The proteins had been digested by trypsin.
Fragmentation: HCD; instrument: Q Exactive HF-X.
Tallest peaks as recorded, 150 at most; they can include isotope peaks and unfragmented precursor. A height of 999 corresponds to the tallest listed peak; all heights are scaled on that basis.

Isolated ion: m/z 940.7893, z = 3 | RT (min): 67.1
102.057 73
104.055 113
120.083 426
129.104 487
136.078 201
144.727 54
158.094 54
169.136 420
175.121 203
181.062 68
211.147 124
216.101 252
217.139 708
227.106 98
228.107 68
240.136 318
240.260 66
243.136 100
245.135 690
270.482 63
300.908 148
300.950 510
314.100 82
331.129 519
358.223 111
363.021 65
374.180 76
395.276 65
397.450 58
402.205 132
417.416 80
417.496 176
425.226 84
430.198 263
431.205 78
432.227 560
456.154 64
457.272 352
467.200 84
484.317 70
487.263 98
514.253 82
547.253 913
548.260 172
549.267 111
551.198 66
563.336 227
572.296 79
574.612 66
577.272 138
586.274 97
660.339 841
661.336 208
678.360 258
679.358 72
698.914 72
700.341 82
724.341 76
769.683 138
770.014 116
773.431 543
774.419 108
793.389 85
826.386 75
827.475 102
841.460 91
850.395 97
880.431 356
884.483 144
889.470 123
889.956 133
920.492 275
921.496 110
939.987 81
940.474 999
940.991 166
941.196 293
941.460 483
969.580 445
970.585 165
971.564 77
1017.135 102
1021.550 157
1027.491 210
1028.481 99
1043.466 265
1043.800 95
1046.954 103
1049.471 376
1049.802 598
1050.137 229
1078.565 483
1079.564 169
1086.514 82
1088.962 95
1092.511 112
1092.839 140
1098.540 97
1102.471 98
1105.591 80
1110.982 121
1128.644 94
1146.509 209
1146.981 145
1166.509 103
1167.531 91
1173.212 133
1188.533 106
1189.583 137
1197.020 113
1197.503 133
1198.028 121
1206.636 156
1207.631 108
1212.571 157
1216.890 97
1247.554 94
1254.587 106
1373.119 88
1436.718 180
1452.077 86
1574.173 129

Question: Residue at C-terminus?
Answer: Residue: arginine (R).

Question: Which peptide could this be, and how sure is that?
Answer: SQDVFFGDFPLMTEQGTFIIN[+0.9840]GAER
Certainty: confident

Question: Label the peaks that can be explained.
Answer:
imm(E) 102.057
imm(M) 104.055
imm(F) 120.083
y1-NH3+ 158.094
y1+ 175.121
b2+ 216.101
b3-NH3+ 314.100
b3+ 331.129
a4+ 402.205
b4+ 430.198
b4+ isotope 431.205
y4+ 432.227
internal-FFGD 467.200
y5+ 547.253
y5+ isotope 548.260
y5+ 2nd isotope 549.267
b5+ 577.272
y6+ 660.339
y6+ isotope 661.336
internal-PLMTEQ 700.341
b6+ 724.341
y7+ 773.431
y8+ 920.492
y8+ isotope 921.496
y9+ 1021.550
b9+ 1043.466
y10+ 1078.565
y10+ isotope 1079.564
y11+ 1206.636
y11+ isotope 1207.631
y13+ 1436.718

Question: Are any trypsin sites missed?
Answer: It has none.

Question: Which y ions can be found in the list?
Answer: y1, y4, y5, y6, y7, y8, y9, y10, y11 and y13.

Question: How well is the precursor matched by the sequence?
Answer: Calculated m/z: 940.7777; error: +12.3 ppm.